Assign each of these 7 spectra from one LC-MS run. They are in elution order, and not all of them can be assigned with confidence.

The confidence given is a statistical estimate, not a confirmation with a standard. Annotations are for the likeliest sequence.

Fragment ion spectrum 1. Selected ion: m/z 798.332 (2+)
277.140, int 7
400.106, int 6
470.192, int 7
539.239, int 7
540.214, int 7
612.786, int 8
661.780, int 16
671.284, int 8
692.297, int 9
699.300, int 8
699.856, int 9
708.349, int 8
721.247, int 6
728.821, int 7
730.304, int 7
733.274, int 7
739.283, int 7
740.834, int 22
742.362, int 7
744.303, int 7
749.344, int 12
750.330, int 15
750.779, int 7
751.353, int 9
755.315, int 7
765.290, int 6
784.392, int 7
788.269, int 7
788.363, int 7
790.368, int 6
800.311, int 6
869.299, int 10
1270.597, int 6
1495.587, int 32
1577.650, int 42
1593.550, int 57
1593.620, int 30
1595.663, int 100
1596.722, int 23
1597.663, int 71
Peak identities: 869.30 is y7; 749.34 is p-H3PO4++; 1595.66 is p
Interpretation: QVIEEQTTSHES(+79.97)Q
Confidence: 20%
Not ruled out: QVIEEQTTS(+79.97)HESQ (prob. 20%); QVIEEQTT(+79.97)SHESQ (prob. 10%); QVIEEQT(+79.97)TSHESQ (prob. 10%)

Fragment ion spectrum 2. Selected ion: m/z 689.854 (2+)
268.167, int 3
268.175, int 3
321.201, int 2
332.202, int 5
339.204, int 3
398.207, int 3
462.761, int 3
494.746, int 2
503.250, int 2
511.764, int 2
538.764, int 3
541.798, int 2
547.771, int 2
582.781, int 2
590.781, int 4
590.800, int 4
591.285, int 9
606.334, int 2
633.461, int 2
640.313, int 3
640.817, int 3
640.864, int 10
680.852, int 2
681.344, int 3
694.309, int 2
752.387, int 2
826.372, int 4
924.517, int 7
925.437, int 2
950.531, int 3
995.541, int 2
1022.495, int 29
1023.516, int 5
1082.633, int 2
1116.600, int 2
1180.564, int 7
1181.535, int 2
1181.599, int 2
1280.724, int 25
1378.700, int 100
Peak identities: 826.37 is y7; 925.44 is y8 +V; 1022.50 is y9 +P; 1180.56 is y11 +SA; 590.78 is y11++; 640.31 is y12++ +V; 924.52 is y9-H3PO4; 462.76 is y9-H3PO4++; 995.54 is y10-H3PO4; 538.76 is y10-NH3++; 541.80 is y11-H3PO4++; 268.17 is b3-H2O; 339.20 is b4-H2O; 950.53 is b10-H3PO4; 640.86 is p-H3PO4++; 680.85 is p-H2O++; 681.34 is p-NH3++; 1378.70 is p; 640.82 is y12++ iso1
Interpretation: VVSAPVGKET(+79.97)PSK
Confidence: 75%
Not ruled out: VVSAPVGKETPS(+79.97)K (prob. 25%)

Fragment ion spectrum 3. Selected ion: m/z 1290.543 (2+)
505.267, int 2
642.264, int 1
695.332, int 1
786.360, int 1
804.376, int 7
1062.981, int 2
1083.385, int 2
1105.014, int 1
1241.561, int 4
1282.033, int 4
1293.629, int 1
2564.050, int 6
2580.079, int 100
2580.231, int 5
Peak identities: 505.27 is y5; 804.38 is y8 +PSD; 786.36 is y8-H2O; 1241.56 is p-H3PO4++; 1282.03 is p-NH3++; 2580.08 is p
Interpretation: QENSSNSS(+79.97)PAPEPNSAVPSDGTEAK
Confidence: 25%
Not ruled out: QENSSNSSPAPEPNS(+79.97)AVPSDGTEAK (prob. 20%); QENSSNS(+79.97)SPAPEPNSAVPSDGTEAK (prob. 5%)

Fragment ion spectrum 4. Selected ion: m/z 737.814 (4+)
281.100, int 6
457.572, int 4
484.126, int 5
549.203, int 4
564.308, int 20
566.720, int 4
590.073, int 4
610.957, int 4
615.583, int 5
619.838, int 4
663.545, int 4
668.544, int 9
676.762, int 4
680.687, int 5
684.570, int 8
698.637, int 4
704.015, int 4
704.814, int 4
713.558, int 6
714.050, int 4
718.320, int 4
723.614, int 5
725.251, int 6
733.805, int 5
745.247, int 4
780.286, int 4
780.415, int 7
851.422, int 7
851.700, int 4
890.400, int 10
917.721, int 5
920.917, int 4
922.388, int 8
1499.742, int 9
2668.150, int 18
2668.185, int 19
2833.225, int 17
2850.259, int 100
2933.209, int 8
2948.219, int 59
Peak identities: 780.42 is y7; 564.31 is y10++ +PHL; 457.57 is y12+++ +NE; 1499.74 is y13 +E; 2668.15 is y23; 725.25 is b12++; 723.61 is b18+++; 2948.22 is p
Interpretation: LS(+79.97)PERSSDS(+79.97)ESNENEPHLPHGVSQR
Confidence: 15%
Not ruled out: LS(+79.97)PERSS(+79.97)DSESNENEPHLPHGVSQR (prob. 15%); LS(+79.97)PERSSDSES(+79.97)NENEPHLPHGVSQR (prob. 15%); LS(+79.97)PERS(+79.97)SDSESNENEPHLPHGVSQR (prob. 10%)

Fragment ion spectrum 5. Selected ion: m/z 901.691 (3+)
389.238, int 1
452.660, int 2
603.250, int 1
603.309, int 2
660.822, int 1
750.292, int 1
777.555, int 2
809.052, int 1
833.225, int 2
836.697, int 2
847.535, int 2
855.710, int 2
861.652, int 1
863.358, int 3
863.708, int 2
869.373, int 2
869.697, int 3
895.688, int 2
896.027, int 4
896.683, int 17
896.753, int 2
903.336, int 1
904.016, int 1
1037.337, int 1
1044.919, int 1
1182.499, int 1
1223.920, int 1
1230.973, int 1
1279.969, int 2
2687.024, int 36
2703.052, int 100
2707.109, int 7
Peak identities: 389.24 is y3 +ELK; 1230.97 is y20++; 1037.34 is b17++; 895.69 is p-H2O+++; 896.03 is p-NH3+++; 2703.05 is p
Interpretation: QNGS(+79.97)NDSDRYSDNEEDS(+79.97)KIELK
Confidence: 10%
Not ruled out: QNGSNDSDRY(+79.97)SDNEEDS(+79.97)KIELK (prob. 5%); QNGS(+79.97)NDSDRY(+79.97)SDNEEDSKIELK (prob. 5%); QNGSNDSDRY(+79.97)S(+79.97)DNEEDSKIELK (prob. 5%)

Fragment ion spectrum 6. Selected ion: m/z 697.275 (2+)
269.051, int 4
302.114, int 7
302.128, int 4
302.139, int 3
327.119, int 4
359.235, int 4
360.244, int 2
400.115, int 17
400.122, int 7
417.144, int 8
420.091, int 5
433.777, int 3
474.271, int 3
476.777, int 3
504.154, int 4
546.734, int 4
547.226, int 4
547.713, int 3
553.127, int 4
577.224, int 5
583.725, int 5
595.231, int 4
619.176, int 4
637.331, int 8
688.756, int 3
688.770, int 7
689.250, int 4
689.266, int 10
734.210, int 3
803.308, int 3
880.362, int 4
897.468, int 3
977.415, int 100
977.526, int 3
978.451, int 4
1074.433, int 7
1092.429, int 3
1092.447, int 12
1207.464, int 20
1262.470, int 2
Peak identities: 359.24 is y3 +IAR; 474.27 is y4 +D; 637.33 is y5 +Y; 880.36 is y6 +Y(+79.97); 977.42 is y7 +P; 1092.45 is y8 +D; 546.73 is y8++; 1207.46 is y9 +D; 302.11 is b2 +WD; 417.14 is b3 +D; 1074.43 is y8-H2O; 595.23 is y9-H2O++; 688.77 is p-NH3++; 504.15 is PY(+79.97)Y internal; 803.31 is PY(+79.97)YDIA internal; 689.27 is p-NH3++ iso1
Interpretation: WDDPY(+79.97)YDIAR
Confidence: 90%
Not ruled out: WDDPYY(+79.97)DIAR (prob. 5%)
Matched intensity: 67%

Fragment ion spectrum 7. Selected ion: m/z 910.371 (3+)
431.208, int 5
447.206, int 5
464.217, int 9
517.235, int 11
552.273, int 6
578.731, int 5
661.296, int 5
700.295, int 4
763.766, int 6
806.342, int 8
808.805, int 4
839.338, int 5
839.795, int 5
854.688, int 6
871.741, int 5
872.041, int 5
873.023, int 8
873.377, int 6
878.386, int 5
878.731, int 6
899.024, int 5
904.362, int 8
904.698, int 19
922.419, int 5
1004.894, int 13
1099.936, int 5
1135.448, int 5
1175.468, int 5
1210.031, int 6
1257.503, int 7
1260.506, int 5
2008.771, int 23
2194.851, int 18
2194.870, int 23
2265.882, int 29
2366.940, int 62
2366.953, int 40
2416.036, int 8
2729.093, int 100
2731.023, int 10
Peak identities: 431.21 is y7++; 552.27 is y9++ +EI; 839.34 is y13++; 2008.77 is y16 +SDE; 1004.89 is y16++; 2194.85 is y17 +W; 2265.88 is y18 +A; 2366.94 is y19 +T; 1257.50 is y20++ +F; 464.22 is b4; 1175.47 is y19-NH3++; 904.36 is p-H2O+++; 904.70 is p-NH3+++; 2729.09 is p
Interpretation: NTFTAWSDEESDY(+79.97)EIDDRDVNK
Confidence: 90%
Matched intensity: 60%

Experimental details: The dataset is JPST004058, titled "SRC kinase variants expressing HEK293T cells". Species of origin: Homo sapiens. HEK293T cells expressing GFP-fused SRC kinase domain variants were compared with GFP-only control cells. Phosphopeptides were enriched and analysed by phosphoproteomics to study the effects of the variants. The sample: strain: HEK293T; material: cell lysate; extract: TiO2 phosphopeptide enrichment. Proteins were subjected to digestion with trypsin.